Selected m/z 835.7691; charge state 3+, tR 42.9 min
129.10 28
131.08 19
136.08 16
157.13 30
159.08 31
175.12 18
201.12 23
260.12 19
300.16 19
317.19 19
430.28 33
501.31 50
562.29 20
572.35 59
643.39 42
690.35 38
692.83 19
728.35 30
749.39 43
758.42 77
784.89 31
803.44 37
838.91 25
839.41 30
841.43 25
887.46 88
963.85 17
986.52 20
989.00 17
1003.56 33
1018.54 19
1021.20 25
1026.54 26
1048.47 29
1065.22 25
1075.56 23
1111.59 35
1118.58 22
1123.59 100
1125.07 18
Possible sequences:
1. SATPNSLFRHYLDSLIQQGTTR (90%)
Modifications: none; Formula: C109H173N33O35; Error: +3.3 ppm; Bond coverage: 8 of 21; Organism: Akkermansia muciniphila; Precursor neutral mass: 2504.285 Da
Ion assignments:
a2 131.08
imm. Y 136.08
b2 159.08
y1 175.12
b3 260.12
y5 562.29
y6 690.35
y19+++ 749.39
y7 803.44
y9-NH3 986.52
y9 1003.56
y10 1118.58
y19++ 1123.59

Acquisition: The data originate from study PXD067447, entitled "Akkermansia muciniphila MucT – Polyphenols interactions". The sample analysed here came from Akkermansia muciniphila ATCC BAA-835. Sample details: strain: MucT (ATCC BAA-835); material: cells; medium: basal medium; treatment: vehicle control; time: 12 h. Proteins were subjected to digestion with trypsin. Mass spectrometer: Orbitrap Exploris 480. Fragmentation method: HCD.